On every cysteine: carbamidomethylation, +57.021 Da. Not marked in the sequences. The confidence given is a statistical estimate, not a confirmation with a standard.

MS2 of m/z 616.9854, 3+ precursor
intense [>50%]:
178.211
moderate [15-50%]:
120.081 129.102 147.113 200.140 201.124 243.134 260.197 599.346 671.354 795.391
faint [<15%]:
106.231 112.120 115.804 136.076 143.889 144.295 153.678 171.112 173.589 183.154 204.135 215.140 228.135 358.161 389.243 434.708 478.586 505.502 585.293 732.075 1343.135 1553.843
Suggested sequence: no confident match
Measured neutral mass: 1847.934 Da

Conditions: Derived from Borreliella burgdorferi. Experimental condition: run type: fraction series; strain: B31-5A4; extract: total proteome, high pH reversed-phase fractionation; fraction: fraction 11.